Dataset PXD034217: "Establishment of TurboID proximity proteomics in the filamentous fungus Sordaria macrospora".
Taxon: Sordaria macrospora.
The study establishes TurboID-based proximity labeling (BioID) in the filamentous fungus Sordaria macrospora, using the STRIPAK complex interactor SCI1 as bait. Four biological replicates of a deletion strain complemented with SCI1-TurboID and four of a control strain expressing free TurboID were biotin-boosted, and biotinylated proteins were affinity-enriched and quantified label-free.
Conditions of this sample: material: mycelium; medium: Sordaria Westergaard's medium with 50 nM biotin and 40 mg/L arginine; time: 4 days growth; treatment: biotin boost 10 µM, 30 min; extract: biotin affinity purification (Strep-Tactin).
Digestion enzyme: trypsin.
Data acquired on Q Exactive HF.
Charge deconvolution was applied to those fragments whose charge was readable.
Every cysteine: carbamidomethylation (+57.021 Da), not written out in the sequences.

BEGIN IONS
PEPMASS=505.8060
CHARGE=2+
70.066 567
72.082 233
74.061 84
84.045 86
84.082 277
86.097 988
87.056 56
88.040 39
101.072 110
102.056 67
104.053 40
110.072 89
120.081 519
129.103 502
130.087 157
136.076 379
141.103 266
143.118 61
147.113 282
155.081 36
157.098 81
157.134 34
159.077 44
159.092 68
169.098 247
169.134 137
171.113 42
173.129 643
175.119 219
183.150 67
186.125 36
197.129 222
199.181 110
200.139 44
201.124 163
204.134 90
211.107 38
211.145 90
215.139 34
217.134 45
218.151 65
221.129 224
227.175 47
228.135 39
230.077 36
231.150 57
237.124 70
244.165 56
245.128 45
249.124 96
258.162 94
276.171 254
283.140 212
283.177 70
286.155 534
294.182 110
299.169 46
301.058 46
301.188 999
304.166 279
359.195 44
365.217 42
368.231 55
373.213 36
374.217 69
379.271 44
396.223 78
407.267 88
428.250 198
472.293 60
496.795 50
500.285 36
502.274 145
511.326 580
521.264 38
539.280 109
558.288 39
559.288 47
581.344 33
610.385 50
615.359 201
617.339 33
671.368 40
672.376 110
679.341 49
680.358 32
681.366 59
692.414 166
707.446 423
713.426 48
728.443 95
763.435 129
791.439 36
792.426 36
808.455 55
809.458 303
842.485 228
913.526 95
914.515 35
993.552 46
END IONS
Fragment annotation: 147.11 y1 +K | 204.13 y2 +G | 301.19 y3 +P | 511.33 y5 +PL | 610.39 y6 +V | 707.45 y7 +P | 157.10 b1 +[Formyl]-K | 304.17 b2 +F | 500.29 b4 +PV | 299.17 b5²⁺ +P | 130.09 y1-NH3 | 186.13 y2-H2O | 283.18 y3-H2O | 286.16 b2-H2O | 692.41 b6-H2O | 129.10 a1 | 276.17 a2 | 472.29 a4 | 496.80 prec-H2O²⁺ | 155.08 internal-PG | 169.13 internal-PV-CO | 183.15 internal-PL-CO | 197.13 internal-PV | 211.15 internal-PL | 217.13 internal-FP-CO | 245.13 internal-FP | 294.18 internal-PVP | 365.22 internal-PLPG | 407.27 internal-PVPL | 70.07 imm. P | 72.08 imm. V | 84.08 imm. K-NH3 | 86.10 imm. L/I | 120.08 imm. F
Peptide: [Formyl]-KFPVPLPGK - 0.75; or K[Formyl]FPVPLPGK - 0.15
The peaks do not settle the modification site.
Protein match: AAA+ ATPase domain-containing protein (SMACR_01825, A0A8S9A5U2)
Location: 285-293
Protein's organism: Sordaria macrospora